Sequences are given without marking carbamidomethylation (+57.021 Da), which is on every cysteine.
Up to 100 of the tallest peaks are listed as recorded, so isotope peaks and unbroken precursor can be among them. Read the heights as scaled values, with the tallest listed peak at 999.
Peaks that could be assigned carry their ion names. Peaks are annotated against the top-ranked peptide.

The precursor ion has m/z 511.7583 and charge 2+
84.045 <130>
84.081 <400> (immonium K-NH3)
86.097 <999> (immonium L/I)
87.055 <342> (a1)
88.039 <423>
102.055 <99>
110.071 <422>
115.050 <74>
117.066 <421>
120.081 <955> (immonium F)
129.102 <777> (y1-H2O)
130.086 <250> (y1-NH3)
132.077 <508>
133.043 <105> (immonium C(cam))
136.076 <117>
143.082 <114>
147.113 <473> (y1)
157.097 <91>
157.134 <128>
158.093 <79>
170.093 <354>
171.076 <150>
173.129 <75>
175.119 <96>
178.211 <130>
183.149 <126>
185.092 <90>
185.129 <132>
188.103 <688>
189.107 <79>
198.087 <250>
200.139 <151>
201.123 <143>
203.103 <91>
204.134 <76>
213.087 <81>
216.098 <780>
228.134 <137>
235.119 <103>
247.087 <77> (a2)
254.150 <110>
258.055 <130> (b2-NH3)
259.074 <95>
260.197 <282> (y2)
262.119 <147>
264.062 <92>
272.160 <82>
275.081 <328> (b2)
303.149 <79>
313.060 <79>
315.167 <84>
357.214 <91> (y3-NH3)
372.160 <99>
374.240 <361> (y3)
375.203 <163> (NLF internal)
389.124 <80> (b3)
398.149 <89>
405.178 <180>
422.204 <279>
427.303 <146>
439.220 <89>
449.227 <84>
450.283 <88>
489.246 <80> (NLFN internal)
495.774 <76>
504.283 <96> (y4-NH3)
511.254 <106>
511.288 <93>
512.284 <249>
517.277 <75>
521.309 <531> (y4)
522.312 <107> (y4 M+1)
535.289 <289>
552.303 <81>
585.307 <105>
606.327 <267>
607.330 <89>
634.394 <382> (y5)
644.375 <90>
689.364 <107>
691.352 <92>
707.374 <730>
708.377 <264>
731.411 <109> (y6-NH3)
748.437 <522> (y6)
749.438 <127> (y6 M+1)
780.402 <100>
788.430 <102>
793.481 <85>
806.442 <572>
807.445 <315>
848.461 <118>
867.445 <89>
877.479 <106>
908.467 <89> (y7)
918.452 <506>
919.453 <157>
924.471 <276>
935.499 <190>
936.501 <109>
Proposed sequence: NCNLFNLK [very high, 99%]
Calculated monoisotopic mass: 1021.5015 Da
Precursor mass error: +0.5 ppm
Cleavages seen: 7 of 7
Observed mass: 1021.502 Da

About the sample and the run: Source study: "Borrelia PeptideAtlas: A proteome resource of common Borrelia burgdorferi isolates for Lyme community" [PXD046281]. Sample from Borreliella burgdorferi. Conditions of this sample: run type: fraction series; strain: B31-5A4; extract: total proteome, high pH reversed-phase fractionation; fraction: fraction 7.